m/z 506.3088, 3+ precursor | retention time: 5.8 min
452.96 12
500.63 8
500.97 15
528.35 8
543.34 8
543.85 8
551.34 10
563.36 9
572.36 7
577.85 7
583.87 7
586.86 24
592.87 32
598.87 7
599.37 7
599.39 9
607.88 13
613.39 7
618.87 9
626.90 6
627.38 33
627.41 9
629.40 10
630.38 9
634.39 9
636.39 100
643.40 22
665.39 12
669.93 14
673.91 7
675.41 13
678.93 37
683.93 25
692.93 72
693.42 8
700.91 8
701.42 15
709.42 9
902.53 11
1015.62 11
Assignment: VAAKKTKKSLESIN (very strong, 99%)
Modified residues: none
Chemical formula: C66H121N19O21
Mass error: +4.0 ppm
From protein: Large ribosomal subunit protein eL30 (Rpl30, P62889)
Position in protein: 2-15
Taxon: Mus musculus
Annotated peaks:
452.96 12 unassigned
500.63 8 parent-NH3+++
500.97 15 parent-NH3+++ iso1
528.35 8 b10++
543.34 8 unassigned
543.85 8 unassigned
551.34 10 unassigned
563.36 9 unassigned
572.36 7 unassigned
577.85 7 unassigned
583.87 7 b11-H2O++
586.86 24 unassigned
592.87 32 b11++
598.87 7 unassigned
599.37 7 unassigned
599.39 9 b6+
607.88 13 unassigned
613.39 7 unassigned
618.87 9 unassigned
626.90 6 unassigned
627.38 33 b12-H2O++
627.41 9 unassigned
629.40 10 unassigned
630.38 9 unassigned
634.39 9 unassigned
636.39 100 b12++
643.40 22 unassigned
665.39 12 y12-NH3++
669.93 14 unassigned
673.91 7 y12++
675.41 13 unassigned
678.93 37 unassigned
683.93 25 b13-H2O++
692.93 72 b13++
693.42 8 unassigned
700.91 8 y13-NH3++
701.42 15 unassigned
709.42 9 y13++
902.53 11 unassigned
1015.62 11 unassigned

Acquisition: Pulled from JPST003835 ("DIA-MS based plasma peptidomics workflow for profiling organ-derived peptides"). Taxonomy: Mus musculus. Peptides analyzed as is, no protease digest. Spectra from timsTOF HT.